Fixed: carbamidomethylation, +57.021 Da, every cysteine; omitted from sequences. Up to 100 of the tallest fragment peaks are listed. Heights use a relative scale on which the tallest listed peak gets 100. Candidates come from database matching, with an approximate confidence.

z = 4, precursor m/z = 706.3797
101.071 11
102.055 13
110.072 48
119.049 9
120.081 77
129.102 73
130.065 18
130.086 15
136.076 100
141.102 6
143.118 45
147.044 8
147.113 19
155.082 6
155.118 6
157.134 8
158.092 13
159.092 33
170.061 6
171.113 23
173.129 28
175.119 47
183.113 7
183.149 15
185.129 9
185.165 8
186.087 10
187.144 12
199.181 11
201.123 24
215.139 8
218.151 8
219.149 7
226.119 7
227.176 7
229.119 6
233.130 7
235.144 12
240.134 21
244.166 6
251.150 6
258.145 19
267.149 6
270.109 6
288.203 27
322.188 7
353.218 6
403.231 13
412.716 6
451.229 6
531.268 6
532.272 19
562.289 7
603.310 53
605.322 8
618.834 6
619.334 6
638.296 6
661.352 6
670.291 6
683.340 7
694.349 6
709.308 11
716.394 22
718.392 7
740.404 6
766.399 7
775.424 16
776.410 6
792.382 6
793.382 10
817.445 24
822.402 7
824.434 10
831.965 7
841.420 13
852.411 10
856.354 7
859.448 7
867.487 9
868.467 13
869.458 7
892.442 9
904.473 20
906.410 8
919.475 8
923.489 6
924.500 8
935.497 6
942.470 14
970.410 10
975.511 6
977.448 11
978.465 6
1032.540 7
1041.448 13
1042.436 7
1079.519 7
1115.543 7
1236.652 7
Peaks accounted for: 102.055 is imm(E); 129.102 is b2++; 158.092 is y1-NH3; 175.119 is y1; 270.109 is int. PGD; 403.231 is y3; 412.716 is b9++; 532.272 is y4; 562.289 is b12++; 603.310 is y5; 618.834 is b13++; 619.334 is b13++ isotope; 716.394 is y6; 775.424 is b16++; 817.445 is y7; 824.434 is b9; 831.965 is b17++; 867.487 is b18++; 904.473 is y8; 923.489 is b10; 924.500 is b19++; 975.511 is y9; 1236.652 is b13
Candidate: KKGGPSPGDVEAIKNAIANASTLAEVER (very strong, 99%)
Monoisotopic mass: 2821.4934 Da
Error: -1.3 ppm
Matched intensity: 28%
Backbone bonds with an ion: 16 of 27
Source protein: U2 small nuclear ribonucleoprotein A' (SNRPA1, P09661)
Observed mass: 2821.490 Da
Order not shown by the fragments: G3-D9, E11-A12, K14-A16, V26-E27

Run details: Species of origin: Homo sapiens. The sample: material: peripheral blood mononuclear cells; treatment: inflammatory stimulation plus dexamethasone; extract: nuclear proteins; method: Q Exactive LC-MS/MS. The peptides result from digestion with trypsin. How were the ions fragmented? By HCD.